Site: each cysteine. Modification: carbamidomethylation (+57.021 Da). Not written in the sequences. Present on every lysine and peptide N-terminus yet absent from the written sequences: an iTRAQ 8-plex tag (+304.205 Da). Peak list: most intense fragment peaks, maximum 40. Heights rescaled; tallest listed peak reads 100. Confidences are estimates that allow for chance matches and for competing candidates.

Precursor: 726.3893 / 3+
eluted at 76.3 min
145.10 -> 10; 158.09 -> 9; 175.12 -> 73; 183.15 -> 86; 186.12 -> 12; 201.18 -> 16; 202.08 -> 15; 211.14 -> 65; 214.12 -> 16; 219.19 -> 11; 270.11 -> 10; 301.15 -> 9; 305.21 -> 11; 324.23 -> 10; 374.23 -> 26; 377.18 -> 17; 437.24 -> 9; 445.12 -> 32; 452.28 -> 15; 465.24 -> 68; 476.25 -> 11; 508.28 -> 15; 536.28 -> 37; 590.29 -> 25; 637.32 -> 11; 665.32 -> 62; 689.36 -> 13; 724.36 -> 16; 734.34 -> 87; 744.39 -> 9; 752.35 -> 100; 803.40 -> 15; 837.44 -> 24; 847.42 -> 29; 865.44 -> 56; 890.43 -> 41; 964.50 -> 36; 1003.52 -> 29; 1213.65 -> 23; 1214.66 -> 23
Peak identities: 175.12 (y1 +R), 377.18 (y3 +SD), 476.25 (y4 +V), 590.29 (y5 +N), 689.36 (y6 +V), 803.40 (y7 +N), 890.43 (y8 +S), 1003.52 (y9 +L), 1213.65 (y11 +PL), 465.24 (b1 +C), 536.28 (b2 +A), 665.32 (b3 +E), 752.35 (b4 +S), 865.44 (b5 +L), 964.50 (b6 +V), 158.09 (y1-NH3), 734.34 (b4-H2O), 847.42 (b5-H2O), 437.24 (a1), 508.28 (a2), 637.32 (a3), 724.36 (a4), 837.44 (a5), 183.15 (int PL-CO), 186.12 (int NV-CO), 202.08 (int SN), 211.14 (int PL), 214.12 (int NV), 301.15 (int SNV), 324.23 (int PLL), 305.21 (tag ion), 1214.66 (y11 M+1)
Suggested sequence: CAESLVPLLSNVNVSDR, probability 0.99
PTMs: only the fixed ones
Molecular formula: C85[13C]7H157N26[15N]O31S
Calculated mass: 2176.1465 Da
Intensity explained: 89%
Backbone bonds with an ion: 14 of 16
Residues whose order the peaks leave open: P7-L8, S15-D16

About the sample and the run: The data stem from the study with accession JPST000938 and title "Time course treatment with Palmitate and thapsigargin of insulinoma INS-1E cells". Species of origin: Rattus rattus. Sample conditions: material: INS-1E insulinoma cells; strain: INS-1E. The proteins underwent trypsin digestion. Instrument and fragmentation method: LTQ Orbitrap Velos, HCD.